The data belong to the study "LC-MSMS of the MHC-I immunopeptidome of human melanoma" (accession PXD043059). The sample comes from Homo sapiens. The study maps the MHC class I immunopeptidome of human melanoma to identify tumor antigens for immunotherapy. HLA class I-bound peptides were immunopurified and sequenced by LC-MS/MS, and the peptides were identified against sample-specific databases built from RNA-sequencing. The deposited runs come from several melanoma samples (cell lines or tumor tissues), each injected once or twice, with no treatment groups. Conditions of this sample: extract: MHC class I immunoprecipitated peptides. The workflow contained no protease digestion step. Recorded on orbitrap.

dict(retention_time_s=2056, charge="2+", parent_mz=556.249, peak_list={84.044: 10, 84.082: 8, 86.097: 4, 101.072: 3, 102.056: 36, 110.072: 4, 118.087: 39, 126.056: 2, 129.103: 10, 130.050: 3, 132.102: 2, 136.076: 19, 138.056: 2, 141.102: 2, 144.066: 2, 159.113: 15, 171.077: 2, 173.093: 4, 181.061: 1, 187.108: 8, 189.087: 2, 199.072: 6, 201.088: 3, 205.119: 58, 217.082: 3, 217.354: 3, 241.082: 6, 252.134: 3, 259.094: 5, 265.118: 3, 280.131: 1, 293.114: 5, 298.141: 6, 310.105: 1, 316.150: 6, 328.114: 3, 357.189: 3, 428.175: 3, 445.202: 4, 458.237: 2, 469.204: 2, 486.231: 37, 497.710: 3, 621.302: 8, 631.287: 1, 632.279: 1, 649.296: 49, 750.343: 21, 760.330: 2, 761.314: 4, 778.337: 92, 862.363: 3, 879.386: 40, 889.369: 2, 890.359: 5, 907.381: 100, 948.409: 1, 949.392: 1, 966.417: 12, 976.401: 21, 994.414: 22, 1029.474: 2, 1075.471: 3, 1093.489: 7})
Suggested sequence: REAEYEESV
Match confidence: confident, 99%
Alternative assignments: none
Mods: none
Calculated monoisotopic mass: 1110.4829 Da
Intensity explained: 86%
Bond coverage: 6 of 8
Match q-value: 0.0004
Protein: WD repeat-containing protein 3 (WDR3, Q9UNX4)
Protein positions: 719-727
Fragment ions: 84.044 E-H2O immonium, 102.056 E immonium, 118.087 y1, 136.076 Y immonium, 173.093 int(EA-CO), 187.108 y2-H2O, 189.087 int(ES-CO), 199.072 int(ES-H2O), 201.088 int(EA), 205.119 y2, 217.082 int(ES), 241.082 int(EE-H2O), 259.094 int(EE), 265.118 int(EY-CO), 293.114 int(EY), 316.150 y3-H2O, 357.189 b3, 458.237 a4, 469.204 b4-NH3, 486.231 b4, 497.710 b8 2+, 621.302 a5, 631.287 b5-H2O, 649.296 b5, 750.343 a6, 760.330 b6-H2O, 761.314 b6-NH3, 778.337 b6, 879.386 a7, 889.369 b7-H2O, 890.359 b7-NH3, 907.381 b7, 966.417 a8, 976.401 b8-H2O, 994.414 b8